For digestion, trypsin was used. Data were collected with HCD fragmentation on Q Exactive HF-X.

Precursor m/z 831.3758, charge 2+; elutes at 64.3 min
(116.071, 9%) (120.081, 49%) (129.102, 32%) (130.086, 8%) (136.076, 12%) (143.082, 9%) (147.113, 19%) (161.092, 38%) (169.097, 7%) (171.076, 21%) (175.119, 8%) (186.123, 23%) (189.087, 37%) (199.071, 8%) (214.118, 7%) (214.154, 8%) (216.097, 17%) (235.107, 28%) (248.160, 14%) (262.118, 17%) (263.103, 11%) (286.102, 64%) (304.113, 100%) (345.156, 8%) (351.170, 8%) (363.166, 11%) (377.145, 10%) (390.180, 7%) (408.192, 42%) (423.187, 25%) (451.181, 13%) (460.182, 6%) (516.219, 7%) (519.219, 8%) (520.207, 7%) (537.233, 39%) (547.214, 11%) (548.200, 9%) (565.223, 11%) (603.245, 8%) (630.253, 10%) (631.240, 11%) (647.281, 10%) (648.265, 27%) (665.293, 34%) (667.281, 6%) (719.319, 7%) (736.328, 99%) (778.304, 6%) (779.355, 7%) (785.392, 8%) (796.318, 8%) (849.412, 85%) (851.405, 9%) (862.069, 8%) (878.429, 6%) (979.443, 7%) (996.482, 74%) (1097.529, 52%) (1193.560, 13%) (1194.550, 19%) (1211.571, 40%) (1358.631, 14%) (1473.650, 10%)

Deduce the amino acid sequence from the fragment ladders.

Precursor record: m/z 831.3758 | charge 2+ | neutral mass 1660.737 Da.

y-ion series, C-terminus onward, starting at 19.018 (water plus a proton):
y1 147.113: +128.095 = K
y2 248.160: +101.047 = T
y3 351.170: +103.010 = C
y4 408.192: +57.022 = G
y5 537.233: +129.041 = E
y6 665.293: +128.060 = Q
y7 736.328: +71.035 = A
y8 849.412: +113.084 = L/I
y9 996.482: +147.070 = F
y10 1097.529: +101.047 = T
y11 1211.571: +114.042 = N
y12 1358.631: +147.060 = F
Gap from the last y ion to MH+: 303.11 = an open gap

b ions in order from the N-terminus, measured from a proton (1.007):
b2 189.087: +188.080 = a gap consistent with G + M, or S + T
b3 304.113: +115.026 = D
b4 451.181: +147.068 = F
b5 565.223: +114.042 = N

These singly charged ions give only part of the sequence: [188.080 Da]DFNTFLAQEGCTK. Read L as L or I.

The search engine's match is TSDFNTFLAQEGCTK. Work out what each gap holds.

TS accounts for the 188.080 gap (calc. 188.080).
Its calculated mass is 1660.740 Da, and the precursor gives 1660.737.

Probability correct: 99%
Peak assignments: 120.08: imm F | 129.10: y1-H2O | 130.09: y1-NH3 | 147.11: y1 | 161.09: a2 | 171.08: b2-H2O | 189.09: b2 | 216.10: internal NT | 235.11: internal DF-CO | 248.16: y2 | 262.12: internal FN | 263.10: internal DF | 286.10: b3-H2O | 304.11: b3 | 345.16: internal FNT-H2O | 351.17: y3 | 363.17: internal FNT | 377.15: internal DFN | 390.18: y4-H2O | 408.19: y4 | 423.19: a4 | 451.18: b4 | 519.22: y5-H2O | 520.21: y5-NH3 | 537.23: y5 | 547.21: b5-H2O | 548.20: b5-NH3 | 565.22: b5 | 647.28: y6-H2O | 648.27: b6-H2O | 665.29: y6 | 736.33: y7 | 796.32: b7-NH3 | 849.41: y8 | 979.44: b9-H2O | 996.48: y9 | 1097.53: y10 | 1193.56: y11-H2O | 1194.55: y11-NH3 | 1211.57: y11 | 1358.63: y12